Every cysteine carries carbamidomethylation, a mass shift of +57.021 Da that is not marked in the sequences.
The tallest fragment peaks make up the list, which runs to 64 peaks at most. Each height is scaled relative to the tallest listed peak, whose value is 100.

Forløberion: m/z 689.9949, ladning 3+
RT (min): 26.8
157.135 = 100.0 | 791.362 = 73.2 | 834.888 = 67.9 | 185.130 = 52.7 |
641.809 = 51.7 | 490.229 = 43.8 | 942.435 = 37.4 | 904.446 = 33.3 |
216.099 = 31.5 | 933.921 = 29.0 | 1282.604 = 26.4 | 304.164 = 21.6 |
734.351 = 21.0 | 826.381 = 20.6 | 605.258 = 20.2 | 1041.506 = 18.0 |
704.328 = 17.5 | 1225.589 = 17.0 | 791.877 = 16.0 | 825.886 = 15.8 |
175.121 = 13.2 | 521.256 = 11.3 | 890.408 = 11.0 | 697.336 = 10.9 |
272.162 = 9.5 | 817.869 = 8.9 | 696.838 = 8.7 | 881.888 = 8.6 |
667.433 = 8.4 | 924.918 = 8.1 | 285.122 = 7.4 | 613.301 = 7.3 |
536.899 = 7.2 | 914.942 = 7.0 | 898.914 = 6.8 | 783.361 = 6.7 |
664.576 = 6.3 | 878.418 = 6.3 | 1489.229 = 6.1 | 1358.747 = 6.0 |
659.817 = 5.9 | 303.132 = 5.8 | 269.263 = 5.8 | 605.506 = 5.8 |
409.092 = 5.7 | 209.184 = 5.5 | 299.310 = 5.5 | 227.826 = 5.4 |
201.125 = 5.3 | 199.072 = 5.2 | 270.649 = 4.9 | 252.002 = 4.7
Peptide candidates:
#1 ALSQSNGQGPSHLSVDGEER (confidence 99%)
Mods: none
Molecular formula: C83H134N28O34
Bonds covered: 14 of 19
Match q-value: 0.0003
Assignments:
157.135,a2
175.121,y1
185.130,b2
201.125,LS internal
216.099,SQ internal
272.162,b3
303.132,y5^2+
304.164,y2
490.229,y4
521.256,y9^2+
605.258,y5
613.301,y11^2+
641.809,y12^2+
696.838,y13-18^2+
697.336,y13-18^2+ isotope
704.328,y6
734.351,y14^2+
791.362,y7
825.886,y16-18^2+
826.381,b9-17
834.888,y16^2+
890.408,y17-17^2+
898.914,y17^2+
904.446,y8
933.921,y18-17^2+
942.435,y18^2+
1041.506,y9
1225.589,y11
1282.604,y12

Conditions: enzyme=trypsin. Fragment spectra were generated by HCD and measured on Orbitrap Exploris 480.